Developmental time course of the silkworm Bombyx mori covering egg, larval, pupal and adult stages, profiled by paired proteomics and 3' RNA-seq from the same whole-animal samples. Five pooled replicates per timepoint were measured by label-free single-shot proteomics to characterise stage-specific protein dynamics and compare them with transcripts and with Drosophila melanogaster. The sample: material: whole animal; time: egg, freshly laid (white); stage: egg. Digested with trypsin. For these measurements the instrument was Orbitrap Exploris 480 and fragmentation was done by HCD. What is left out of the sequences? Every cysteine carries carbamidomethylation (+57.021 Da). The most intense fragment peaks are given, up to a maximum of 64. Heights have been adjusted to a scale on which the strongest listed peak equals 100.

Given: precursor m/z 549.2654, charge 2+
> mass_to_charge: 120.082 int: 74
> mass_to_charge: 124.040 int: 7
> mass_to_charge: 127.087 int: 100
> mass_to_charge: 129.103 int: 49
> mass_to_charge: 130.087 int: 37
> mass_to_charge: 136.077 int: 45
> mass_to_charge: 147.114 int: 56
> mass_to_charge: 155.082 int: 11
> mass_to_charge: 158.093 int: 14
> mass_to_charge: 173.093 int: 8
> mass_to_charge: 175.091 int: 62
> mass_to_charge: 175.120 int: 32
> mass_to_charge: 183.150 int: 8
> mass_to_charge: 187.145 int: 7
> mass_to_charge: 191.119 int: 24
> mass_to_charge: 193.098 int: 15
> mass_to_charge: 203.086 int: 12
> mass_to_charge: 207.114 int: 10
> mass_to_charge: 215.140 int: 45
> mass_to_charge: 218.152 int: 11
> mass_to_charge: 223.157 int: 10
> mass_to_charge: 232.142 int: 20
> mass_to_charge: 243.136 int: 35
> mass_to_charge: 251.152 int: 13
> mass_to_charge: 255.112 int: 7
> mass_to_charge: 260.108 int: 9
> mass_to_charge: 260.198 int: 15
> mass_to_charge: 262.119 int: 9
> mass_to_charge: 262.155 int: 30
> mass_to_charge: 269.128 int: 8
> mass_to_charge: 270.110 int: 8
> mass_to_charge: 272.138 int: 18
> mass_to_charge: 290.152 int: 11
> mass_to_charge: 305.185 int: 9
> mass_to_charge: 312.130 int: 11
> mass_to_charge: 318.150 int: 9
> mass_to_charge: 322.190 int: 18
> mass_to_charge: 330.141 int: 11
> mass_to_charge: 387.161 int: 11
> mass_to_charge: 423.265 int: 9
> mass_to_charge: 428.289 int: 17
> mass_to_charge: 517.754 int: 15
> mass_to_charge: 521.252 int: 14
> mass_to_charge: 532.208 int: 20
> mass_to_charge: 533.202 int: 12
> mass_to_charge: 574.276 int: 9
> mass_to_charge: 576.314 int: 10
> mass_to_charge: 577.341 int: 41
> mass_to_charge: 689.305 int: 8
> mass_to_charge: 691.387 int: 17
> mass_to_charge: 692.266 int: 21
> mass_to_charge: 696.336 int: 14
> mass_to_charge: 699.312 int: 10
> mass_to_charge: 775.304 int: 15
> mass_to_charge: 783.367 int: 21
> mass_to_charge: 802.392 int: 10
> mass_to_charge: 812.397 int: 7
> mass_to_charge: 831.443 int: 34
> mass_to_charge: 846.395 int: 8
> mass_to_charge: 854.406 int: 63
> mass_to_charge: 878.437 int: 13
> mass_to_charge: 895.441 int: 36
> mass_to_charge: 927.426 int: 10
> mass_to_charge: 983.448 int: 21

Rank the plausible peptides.
AMGM(ox)NPGYLK
How sure: near certain
Lower-ranked matches: none in contention

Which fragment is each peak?
175.091 a2
147.114 y1
129.103 y1-H2O
136.077 immonium Y
577.341 y5
130.087 y1-NH3
895.441 y8
831.443 y8-CH4SO
691.387 y6
260.198 y2
203.086 b2
318.150 int(PGY)
260.108 b3
423.265 y3
269.128 int(NPG)

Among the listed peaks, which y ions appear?
y1, y2, y3, y5, y6 and y8.

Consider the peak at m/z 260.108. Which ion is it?
The peak at m/z 260.108 is assigned to b3, which represents the first 3 residues (AMG), charge 1+.

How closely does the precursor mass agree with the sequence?
The calculated value is m/z 549.2595, and the resulting error is +10.7 ppm.

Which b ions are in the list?
b2 and b3.